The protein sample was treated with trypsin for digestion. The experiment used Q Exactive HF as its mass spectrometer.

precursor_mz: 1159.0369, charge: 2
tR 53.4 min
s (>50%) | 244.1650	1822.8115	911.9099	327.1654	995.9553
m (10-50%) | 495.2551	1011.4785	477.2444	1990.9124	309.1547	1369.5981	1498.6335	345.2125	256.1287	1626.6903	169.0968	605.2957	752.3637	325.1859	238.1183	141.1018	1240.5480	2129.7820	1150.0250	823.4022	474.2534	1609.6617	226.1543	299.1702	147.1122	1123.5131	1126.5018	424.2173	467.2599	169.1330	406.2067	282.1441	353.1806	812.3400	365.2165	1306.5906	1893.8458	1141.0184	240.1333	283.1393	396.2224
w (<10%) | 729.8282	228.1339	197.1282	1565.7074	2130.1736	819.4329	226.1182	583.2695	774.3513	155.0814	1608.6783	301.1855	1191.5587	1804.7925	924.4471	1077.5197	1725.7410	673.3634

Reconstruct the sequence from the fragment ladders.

Taking the precursor at m/z 1159.0369 with its charge of 2+, we get a neutral mass of 2316.059 Da.

y ions, from the C-terminus, starting at water plus a proton (19.018):
y1 147.1122: +128.0944 = K
y2 244.1650: +97.0528 = P
y3 345.2125: +101.0475 = T
y4 474.2534: +129.0409 = E
y5 605.2957: +131.0423 = M
y6 752.3637: +147.0680 = F
y7 823.4022: +71.0385 = A
y8 924.4471: +101.0449 = T
y9 1011.4785: +87.0314 = S
y10 1126.5018: +115.0233 = D
y11 1240.5480: +114.0462 = N
y12 1369.5981: +129.0501 = E
y13 1498.6335: +129.0354 = E
y14 1626.6903: +128.0568 = Q
y16 1822.8115: +196.1212 = a gap that fits P + V (order open)
y17 1893.8458: +71.0343 = A
y18 1990.9124: +97.0666 = P
Interval from the last y ion to the full peptide (MH+): 326.15 = a gap (residues unknown)

b ladder as read from the N-terminus, with a proton (1.007) as the base:
b2 169.0968: +168.0895 = a gap that fits A + P (order open)
b3 226.1182: +57.0214 = G
b4 327.1654: +101.0472 = T
b5 424.2173: +97.0519 = P
b6 495.2551: +71.0378 = A
b? 819.4329: +324.1778 = a gap (residues unknown)
b? 1077.5197: +258.0868 = tentatively E + E
b? 1191.5587: +114.0390 = N
b? 1306.5906: +115.0319 = D
b? 1565.7074: +259.1168 = a gap that fits C + R, or K + M, or M + Q (order open)

Result: [168.0895]GTPA[196.1212]QEENDSTAFMETPK, incomplete where a mass is shown.

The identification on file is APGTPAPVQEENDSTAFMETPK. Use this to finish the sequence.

168.0895: AP, 168.090 by calculation
196.1212: PV, 196.121 by calculation
Whole peptide: calculated 2316.058 Da, measured 2316.059.

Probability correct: 0.99
Fragment matches:
  147.11 y(1)+
  244.17 y(2)+
  345.21 y(3)+
  474.25 y(4)+
  605.30 y(5)+
  752.36 y(6)+
  823.40 y(7)+
  924.45 y(8)+
  1011.48 y(9)+
  1126.50 y(10)+
  1240.55 y(11)+
  1369.60 y(12)+
  1498.63 y(13)+
  1626.69 y(14)+
  1822.81 y(16)+
  911.91 y(16)++
  1893.85 y(17)+
  1990.91 y(18)+
  995.96 y(18)++
  1123.51 y(21)++
  169.10 b(2)+
  226.12 b(3)+
  327.17 b(4)+
  424.22 b(5)+
  495.26 b(6)+
  819.43 b(9)+
  1077.52 b(11)+
  1191.56 b(12)+
  1306.59 b(13)+
  1565.71 b(16)+
  226.15 y(2)-H2O+
  1608.68 y(14)-H2O+
  1609.66 y(14)-NH3+
  1804.79 y(16)-H2O+
  309.15 b(4)-H2O+
  406.21 b(5)-H2O+
  477.24 b(6)-H2O+
  673.36 b(8)-H2O+
  141.10 a(2)+
  299.17 a(4)+
  396.22 a(5)+
  467.26 a(6)+
  1150.03 parent-H2O++
  155.08 internal PG
  169.13 internal PV-CO
  197.13 internal PV
  228.13 internal VQ
  238.12 internal PGT-H2O
  256.13 internal PGT
  325.19 internal PVQ
  353.18 internal PGTP
  365.22 internal PAPV
  583.27 internal PVQEE